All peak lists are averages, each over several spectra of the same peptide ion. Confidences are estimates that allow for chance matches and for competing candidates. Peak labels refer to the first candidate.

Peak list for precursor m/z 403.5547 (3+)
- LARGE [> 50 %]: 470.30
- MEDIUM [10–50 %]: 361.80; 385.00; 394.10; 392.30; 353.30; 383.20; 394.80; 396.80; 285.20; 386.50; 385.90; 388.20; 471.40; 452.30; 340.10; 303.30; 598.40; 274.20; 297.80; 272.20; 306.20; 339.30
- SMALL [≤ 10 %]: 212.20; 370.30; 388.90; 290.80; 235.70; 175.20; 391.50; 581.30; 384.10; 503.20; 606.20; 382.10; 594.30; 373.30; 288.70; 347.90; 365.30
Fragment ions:
y1 175.20
y4 2+ 235.70
y2 272.20
b2 285.20
b5 2+ 306.20
y6-H2O 2+ 347.90
b6 2+ 370.30
y3 373.30
b3-H2O 382.10
b3-NH3 383.20
b3-NH3 13C 384.10
y4-H2O 452.30
y4 470.30
y4 13C 471.40
y5-NH3 581.30
b5-NH3 594.30
y5 598.40
Best candidate: KRDPNQPTPR
Match probability: 0.99
Modified residues: none
Chemical formula: C50H85N19O16
Calculated mass: 1207.6422 Da
Explained intensity: 41%
Taxon: Schizosaccharomyces pombe
Order not shown by the fragments: K1-R2, D3-N5

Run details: Origin (species): Schizosaccharomyces pombe. Tandem mass spectra were obtained by CID. Fragment masses are of low resolution, good to about 0.5 m/z.